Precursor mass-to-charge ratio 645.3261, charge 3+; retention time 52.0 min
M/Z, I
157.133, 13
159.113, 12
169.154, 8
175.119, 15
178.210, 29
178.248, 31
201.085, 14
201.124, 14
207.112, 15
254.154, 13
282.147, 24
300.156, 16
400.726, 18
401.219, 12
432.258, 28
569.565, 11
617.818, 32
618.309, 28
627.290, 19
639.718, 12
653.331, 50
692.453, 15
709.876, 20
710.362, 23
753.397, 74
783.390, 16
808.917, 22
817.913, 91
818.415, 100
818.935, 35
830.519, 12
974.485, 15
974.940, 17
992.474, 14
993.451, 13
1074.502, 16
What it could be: {"(ac)-ASVESLAATFDRPDGTVR": "99%"}
Mods: acetylation on the N-terminus
Elemental formula: C82H132N24O30
Calculated mass: 1932.9541 Da
Mass error: +1.2 ppm
Share of listed intensity explained: 58%
Cleavages seen: 9 of 17
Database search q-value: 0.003
Protein: Uncharacterized protein (I4F81_009582, A0ACC3CBA3)
Protein positions: 2-19
Observed mass: 1932.956 Da
Order not fixed by the main ion series: A1-S2, A8-D11, R12-D14, G15-V17
Peak labels:
175.119  y1
432.258  y4
400.726  y7++
617.818  y11++
653.331  y12++
709.876  y13++
753.397  y14++
817.913  y15++
201.085  b2
300.156  b3
808.917  y15-H2O++
282.147  b3-H2O
201.124  internal-SL
818.415  y15++ M+1

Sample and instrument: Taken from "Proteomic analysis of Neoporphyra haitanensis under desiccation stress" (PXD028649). The material is from Pyropia haitanensis. Sample details: material: thalli; treatment: desiccation to 5% relative water content. Digestion of the proteins employed trypsin. Peptides were fragmented with HCD and the spectra were recorded on Orbitrap Fusion Lumos.